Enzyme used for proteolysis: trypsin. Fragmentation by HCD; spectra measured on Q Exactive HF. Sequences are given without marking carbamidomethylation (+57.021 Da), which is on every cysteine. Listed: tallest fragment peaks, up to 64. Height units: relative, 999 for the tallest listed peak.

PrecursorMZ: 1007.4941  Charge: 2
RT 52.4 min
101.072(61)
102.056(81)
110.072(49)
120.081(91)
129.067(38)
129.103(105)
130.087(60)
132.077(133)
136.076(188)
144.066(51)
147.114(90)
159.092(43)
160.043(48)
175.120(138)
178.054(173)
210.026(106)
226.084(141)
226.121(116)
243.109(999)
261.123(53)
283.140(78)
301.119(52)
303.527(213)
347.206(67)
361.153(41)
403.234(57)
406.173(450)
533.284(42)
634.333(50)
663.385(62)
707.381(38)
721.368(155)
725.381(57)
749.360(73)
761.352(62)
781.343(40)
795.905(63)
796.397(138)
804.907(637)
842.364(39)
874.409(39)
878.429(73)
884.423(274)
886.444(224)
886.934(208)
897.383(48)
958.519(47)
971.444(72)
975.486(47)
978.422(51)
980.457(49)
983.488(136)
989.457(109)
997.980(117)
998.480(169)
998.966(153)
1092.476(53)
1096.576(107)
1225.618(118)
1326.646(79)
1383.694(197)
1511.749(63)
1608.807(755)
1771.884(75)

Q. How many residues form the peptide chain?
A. 17 amino acid residues.

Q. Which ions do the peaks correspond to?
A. 175.120 is y1, 347.206 is y3, 533.284 is y4, 634.333 is y5, 721.368 is y6, 884.423 is y7, 983.488 is y8, 1096.576 is y9, 1225.618 is y10, 1326.646 is y11, 1383.694 is y12, 1511.749 is y13, 1608.807 is y14, 804.907 is y14(2+), 1771.884 is y15, 886.444 is y15(2+), 243.109 is b2, 406.173 is b3, 795.905 is y14-18(2+), 796.397 is y14-17(2+), 226.084 is b2-17, 998.480 is prec-18(2+), 998.966 is prec-17(2+), 226.121 is int. PQ, 261.123 is int. YP, 283.140 is int. PQG, 101.072 is imm Q, 102.056 is imm E, 136.076 is imm Y, 159.092 is imm W

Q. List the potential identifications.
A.
1) NQYPQGTELVYSTWTAR - 99%

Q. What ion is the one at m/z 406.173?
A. Peak at m/z 406.173, assigned b3: the first 3 residues (NQY), charge 1+.

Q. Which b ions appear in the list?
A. b2 and b3.

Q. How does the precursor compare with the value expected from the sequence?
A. Calculated m/z: 1007.4869; error: +7.2 ppm.